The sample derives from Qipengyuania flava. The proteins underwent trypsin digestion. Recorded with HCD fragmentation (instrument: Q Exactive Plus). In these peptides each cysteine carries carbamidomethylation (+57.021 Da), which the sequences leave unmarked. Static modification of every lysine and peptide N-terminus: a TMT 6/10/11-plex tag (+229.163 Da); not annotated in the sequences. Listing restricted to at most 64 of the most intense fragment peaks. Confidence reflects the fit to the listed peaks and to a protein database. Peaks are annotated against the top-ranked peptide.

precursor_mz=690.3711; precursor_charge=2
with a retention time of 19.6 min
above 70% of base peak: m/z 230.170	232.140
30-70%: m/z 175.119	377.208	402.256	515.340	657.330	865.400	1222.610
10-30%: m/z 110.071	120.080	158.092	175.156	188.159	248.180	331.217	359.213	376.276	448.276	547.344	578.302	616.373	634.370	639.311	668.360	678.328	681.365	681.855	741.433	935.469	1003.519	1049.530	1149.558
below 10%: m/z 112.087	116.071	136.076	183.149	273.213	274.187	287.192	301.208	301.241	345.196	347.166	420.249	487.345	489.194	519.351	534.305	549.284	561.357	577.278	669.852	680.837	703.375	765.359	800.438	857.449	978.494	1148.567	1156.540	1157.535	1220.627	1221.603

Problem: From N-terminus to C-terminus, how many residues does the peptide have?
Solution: It has 10 residues.

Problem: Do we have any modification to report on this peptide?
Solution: Nope.

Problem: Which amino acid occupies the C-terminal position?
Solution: R (arginine).

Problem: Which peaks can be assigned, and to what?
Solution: 175.119 y1, 377.208 y3, 639.311 y5, 865.400 y7, 978.494 y8, 1049.530 y9, 331.217 b1, 402.256 b2, 515.340 b3, 741.433 b5, 1003.519 b7, 158.092 y1-NH3, 487.345 a3, 681.365 prec-H2O^2+, 681.855 prec-NH3^2+, 489.194 internal PEFD, 112.087 immonium R-NH3, 120.080 immonium F, 230.170 cleaved tag

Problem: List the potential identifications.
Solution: TALPEFDTTR
Estimated confidence: almost certain
Not ruled out: nothing close

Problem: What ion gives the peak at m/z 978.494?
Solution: m/z 978.494, ion y8, the last 8 residues (LPEFDTTR), charge 1+.

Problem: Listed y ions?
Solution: y1, y3, y5, y7, y8 and y9.